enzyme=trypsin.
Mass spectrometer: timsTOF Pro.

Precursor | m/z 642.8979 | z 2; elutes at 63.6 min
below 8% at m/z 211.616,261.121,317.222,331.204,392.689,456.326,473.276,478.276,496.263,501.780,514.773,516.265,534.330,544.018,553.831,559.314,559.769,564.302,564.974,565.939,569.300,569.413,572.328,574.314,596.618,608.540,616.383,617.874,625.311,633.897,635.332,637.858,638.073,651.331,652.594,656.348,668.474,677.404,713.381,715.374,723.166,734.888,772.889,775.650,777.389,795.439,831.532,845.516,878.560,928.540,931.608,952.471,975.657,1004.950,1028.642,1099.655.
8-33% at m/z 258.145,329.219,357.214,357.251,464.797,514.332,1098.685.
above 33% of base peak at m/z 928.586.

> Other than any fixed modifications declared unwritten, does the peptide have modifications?
Negative.

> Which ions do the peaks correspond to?
b3 at 258.145; a4 at 329.219; b4 at 357.214; y3 at 357.251; y4 at 456.326; y8^2 at 464.797; int(PYVI) at 473.276; y9^2 at 514.332; y5 at 569.413; precursor-H2O^2 at 633.897; y6 at 668.474; y7 at 831.532; b9 at 928.540; y8 at 928.586; y10 at 1098.685

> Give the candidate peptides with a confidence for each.
SVAVPYVIVPLK
Conf.: confident

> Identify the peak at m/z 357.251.
The ion y3 accounts for m/z 357.251: the last 3 residues (PLK), charge 1+.